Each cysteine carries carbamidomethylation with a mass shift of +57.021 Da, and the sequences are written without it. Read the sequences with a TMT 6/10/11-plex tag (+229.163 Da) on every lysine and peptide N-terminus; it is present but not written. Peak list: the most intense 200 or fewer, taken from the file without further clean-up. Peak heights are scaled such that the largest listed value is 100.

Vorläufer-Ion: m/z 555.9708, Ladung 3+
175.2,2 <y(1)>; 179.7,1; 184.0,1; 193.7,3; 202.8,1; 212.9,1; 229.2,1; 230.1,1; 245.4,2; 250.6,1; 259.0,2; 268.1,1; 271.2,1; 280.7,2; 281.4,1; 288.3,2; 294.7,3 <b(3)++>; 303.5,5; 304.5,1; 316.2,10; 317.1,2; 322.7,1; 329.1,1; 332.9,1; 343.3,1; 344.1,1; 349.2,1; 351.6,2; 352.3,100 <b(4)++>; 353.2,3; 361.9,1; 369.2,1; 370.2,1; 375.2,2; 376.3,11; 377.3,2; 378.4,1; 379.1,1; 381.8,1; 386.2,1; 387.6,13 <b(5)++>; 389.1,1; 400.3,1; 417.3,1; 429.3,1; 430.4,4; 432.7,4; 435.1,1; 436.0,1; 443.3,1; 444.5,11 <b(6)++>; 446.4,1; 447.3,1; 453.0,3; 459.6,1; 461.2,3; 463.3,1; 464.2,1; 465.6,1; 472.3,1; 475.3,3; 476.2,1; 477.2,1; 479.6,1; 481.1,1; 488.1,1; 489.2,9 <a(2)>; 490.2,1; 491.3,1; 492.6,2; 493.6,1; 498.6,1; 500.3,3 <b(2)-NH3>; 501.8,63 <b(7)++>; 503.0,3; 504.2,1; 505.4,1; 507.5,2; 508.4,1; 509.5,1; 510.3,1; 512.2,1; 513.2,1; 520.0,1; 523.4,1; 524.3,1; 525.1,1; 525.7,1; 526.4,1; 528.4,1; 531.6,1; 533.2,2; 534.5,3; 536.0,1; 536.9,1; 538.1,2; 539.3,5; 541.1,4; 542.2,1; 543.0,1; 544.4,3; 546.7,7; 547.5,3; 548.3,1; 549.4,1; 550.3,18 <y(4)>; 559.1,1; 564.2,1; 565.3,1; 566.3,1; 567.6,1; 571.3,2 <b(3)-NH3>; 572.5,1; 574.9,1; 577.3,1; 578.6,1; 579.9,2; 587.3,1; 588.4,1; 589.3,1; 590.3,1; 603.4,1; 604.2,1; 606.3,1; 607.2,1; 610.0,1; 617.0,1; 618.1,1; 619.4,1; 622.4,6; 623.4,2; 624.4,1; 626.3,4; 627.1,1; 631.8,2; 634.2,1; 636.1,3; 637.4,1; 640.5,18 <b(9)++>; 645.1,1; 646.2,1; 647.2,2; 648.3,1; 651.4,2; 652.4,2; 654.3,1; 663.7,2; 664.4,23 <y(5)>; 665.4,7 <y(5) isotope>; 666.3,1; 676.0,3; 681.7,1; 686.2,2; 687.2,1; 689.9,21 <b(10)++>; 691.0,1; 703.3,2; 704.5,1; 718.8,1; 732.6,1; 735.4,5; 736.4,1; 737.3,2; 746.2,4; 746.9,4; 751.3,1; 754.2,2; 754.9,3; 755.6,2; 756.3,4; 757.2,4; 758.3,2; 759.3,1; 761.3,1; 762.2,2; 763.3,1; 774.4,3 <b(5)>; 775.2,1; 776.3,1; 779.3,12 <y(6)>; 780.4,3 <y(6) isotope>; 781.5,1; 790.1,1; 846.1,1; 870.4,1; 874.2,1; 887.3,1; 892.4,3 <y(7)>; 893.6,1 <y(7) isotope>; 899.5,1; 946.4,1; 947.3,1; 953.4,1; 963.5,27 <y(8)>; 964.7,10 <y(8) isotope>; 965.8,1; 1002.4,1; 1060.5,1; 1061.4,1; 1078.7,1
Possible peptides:
- RMADALDNYVIR - almost certain
Modified residues: only the fixed ones | Elemental formula: C69[13C]4H121N20[15N]O21S | Precursor mass error: +2.1 ppm | Matched intensity: 57% | Cleavages seen: 9 of 11 | Protein match: Propionyl-CoA carboxylase alpha chain, mitochondrial (PCCA, P05165) | Residues: 465-476 | Observed mass: 1664.891 Da

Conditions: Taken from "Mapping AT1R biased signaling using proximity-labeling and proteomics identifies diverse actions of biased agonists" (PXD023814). The sample derives from Homo sapiens. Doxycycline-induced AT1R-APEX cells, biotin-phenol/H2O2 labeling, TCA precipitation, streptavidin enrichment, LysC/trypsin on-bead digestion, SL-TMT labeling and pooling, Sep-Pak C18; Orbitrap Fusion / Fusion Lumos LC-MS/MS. Conditions of this sample: material: cells (streptavidin-enriched proximity-labeled proteins); genotype: doxycycline-inducible AT1R-APEX overexpression; extract: biotin-streptavidin enrichment; method: TMT multiplexed labeling, Orbitrap. The sample was digested using trypsin. These are CID spectra. Low-resolution MS/MS; allow 0.5 m/z on fragment masses.